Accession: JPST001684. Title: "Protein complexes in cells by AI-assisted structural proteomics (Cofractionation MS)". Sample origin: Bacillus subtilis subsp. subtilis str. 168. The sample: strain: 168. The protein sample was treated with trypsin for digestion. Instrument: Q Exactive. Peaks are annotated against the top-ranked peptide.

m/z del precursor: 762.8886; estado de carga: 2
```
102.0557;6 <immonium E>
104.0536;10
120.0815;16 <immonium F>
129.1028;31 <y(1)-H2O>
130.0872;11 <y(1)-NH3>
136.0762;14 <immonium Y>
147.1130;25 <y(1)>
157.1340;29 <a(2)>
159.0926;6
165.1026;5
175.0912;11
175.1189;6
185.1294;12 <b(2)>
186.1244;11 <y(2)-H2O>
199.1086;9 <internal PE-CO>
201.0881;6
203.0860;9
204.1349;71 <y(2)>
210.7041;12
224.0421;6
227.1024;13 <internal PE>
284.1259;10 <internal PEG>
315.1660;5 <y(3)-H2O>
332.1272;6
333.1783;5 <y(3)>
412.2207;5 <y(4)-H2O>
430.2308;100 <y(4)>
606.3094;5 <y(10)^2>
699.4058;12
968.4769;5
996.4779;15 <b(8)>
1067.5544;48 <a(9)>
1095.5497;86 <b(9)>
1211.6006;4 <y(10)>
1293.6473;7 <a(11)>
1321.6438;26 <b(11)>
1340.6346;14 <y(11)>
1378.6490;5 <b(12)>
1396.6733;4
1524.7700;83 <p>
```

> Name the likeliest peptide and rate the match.
AIESFREYVPEGK (99%)

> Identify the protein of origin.
Aryl-phospho-beta-D-glucosidase BglC (bglC, P42403), residues 208 to 220.

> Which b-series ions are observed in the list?
b2, b8, b9, b11 and b12.

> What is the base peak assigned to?
It is y(4) at m/z 430.2308: the last 4 residues (PEGK), charge 1+.